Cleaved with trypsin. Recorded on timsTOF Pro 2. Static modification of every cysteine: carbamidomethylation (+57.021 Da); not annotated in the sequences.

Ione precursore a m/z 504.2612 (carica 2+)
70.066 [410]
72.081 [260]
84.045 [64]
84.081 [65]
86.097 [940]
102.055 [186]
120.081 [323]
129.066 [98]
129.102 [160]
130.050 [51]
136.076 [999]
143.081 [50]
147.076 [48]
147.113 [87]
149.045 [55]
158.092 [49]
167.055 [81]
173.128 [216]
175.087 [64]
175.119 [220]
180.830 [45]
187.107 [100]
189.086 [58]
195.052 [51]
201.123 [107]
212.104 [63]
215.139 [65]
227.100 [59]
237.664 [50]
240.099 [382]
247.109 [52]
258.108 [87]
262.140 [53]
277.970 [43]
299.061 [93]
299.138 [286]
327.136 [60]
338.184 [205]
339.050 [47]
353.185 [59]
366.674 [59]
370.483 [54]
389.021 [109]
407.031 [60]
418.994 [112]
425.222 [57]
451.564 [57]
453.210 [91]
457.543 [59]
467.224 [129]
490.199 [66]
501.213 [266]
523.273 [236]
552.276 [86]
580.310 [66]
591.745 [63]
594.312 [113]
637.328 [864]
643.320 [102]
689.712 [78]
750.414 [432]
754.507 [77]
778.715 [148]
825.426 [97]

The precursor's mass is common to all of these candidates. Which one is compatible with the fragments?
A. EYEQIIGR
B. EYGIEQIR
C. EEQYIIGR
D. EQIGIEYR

Option D: EQIGIEYR.

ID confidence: confident
Fragment assignments: 175.119 [y1], 338.184 [y2], 467.224 [y3], 580.310 [y4], 637.328 [y5], 750.414 [y6], 258.108 [b2], 158.092 [y1-NH3], 240.099 [b2-H2O], 353.185 [b3-H2O], 102.055 [a1], 84.045 [immonium E-H2O], 86.097 [immonium L/I], 136.076 [immonium Y]